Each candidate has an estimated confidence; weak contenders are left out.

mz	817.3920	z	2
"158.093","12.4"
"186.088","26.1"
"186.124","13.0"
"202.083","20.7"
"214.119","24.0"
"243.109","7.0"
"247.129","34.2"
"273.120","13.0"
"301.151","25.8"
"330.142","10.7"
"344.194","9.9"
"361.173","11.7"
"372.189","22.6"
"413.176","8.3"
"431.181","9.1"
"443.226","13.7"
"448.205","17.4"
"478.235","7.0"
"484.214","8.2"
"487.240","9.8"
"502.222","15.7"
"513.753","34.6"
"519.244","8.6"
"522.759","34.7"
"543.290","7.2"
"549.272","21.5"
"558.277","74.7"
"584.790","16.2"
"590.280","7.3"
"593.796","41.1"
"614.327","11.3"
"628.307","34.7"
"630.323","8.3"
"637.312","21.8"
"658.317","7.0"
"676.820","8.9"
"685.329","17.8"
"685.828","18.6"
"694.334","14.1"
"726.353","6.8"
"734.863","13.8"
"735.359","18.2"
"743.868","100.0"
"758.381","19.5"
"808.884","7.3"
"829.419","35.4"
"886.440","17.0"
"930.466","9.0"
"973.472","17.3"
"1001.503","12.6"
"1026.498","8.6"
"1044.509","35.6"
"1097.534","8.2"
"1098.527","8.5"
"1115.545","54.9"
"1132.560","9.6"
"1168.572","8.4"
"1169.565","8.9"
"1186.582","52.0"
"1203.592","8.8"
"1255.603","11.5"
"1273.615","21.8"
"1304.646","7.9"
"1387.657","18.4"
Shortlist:
- NAGSTAKQAGSAAASNVE: 99%
Modifications: none | Elemental formula: C64H108N22O28 | Calculated monoisotopic mass: 1632.7703 Da | Explained intensity: 92% | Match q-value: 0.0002 | Protein: Uncharacterized protein (LOC112272658, A0A2K1IX92) | Protein positions: 133-150 | Protein's organism: Physcomitrium patens
Interpreted peaks:
  158.093 a2
  186.088 b2
  186.124 int(NV-CO)
  202.083 int(SN)
  214.119 int(NV)
  243.109 b3
  247.129 y2
  273.120 int(ASN)
  301.151 int(SNV)
  330.142 b4
  361.173 y3
  372.189 int(ASNV)
  413.176 b5-H2O
  448.205 y4
  478.235 b11-H2O²⁺
  484.214 b6-H2O
  487.240 b11²⁺
  502.222 b6
  513.753 b12-H2O²⁺
  519.244 y5
  522.759 b12²⁺
  549.272 b13-H2O²⁺
  558.277 b13²⁺
  584.790 b14-H2O²⁺
  590.280 y6
  593.796 b14²⁺
  628.307 b15-H2O²⁺
  630.323 b7
  637.312 b15²⁺
  685.329 b16-H2O²⁺
  685.828 b16-H2O²⁺+i
  694.334 b16²⁺
  734.863 b17-H2O²⁺
  735.359 b17-NH3²⁺
  743.868 b17²⁺
  758.381 b8
  808.884 precursor-NH3²⁺
  829.419 b9
  886.440 b10
  973.472 b11
  1026.498 b12-H2O
  1044.509 b12
  1097.534 b13-H2O
  1098.527 b13-NH3
  1115.545 b13
  1132.560 y12
  1168.572 b14-H2O
  1169.565 b14-NH3
  1186.582 b14
  1203.592 y13
  1255.603 b15-H2O
  1273.615 b15
  1304.646 y14
  1387.657 b16

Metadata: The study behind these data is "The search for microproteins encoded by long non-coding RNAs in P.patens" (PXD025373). The material is from Physcomitrium patens. Experimental condition: material: gametophore; extract: endogenous peptides. The peptides were measured without protease digestion. Instrument used: Q Exactive HF. Fragmentation used: HCD.